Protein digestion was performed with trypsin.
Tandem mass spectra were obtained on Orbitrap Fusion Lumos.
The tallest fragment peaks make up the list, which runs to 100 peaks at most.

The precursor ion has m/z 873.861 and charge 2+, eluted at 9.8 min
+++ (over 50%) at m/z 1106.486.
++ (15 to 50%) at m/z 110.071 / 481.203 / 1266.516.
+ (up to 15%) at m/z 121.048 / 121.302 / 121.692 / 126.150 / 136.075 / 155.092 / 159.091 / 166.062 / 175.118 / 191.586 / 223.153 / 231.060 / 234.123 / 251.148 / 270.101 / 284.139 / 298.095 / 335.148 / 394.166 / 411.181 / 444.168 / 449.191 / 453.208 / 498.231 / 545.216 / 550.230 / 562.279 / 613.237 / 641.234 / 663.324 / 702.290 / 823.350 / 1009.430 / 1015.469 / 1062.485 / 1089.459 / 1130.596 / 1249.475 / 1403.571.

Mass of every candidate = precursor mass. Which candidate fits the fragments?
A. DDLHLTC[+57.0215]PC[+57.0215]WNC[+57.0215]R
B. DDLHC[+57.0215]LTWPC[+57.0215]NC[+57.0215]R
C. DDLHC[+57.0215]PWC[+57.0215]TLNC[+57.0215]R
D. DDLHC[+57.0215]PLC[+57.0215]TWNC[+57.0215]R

It's C: DDLHC[+57.0215]PWC[+57.0215]TLNC[+57.0215]R. Matched b and y ion counts: 8 for A, 10 for B, 14 for C and 11 for D.

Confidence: very strong
Peaks accounted for: imm(H) (110.071), imm(W) (159.091), y1 (175.118), internal LH-CO (223.153), b2 (231.060), internal LH (251.148), internal HC[+57.0215]-CO (270.101), internal PW (284.139), internal HC[+57.0215] (298.095), y2 (335.148), internal LHC[+57.0215] (411.181), internal C[+57.0215]PW (444.168), y3 (449.191), a4 (453.208), b4 (481.203), internal PWC[+57.0215]T (545.216), y4 (562.279), a5 (613.237), b5 (641.234), y5 (663.324), y10++ (702.290), y6 (823.350), y7 (1009.430), y8-NH3 (1089.459), y8 (1106.486), y9-NH3 (1249.475), y9 (1266.516), y10 (1403.571)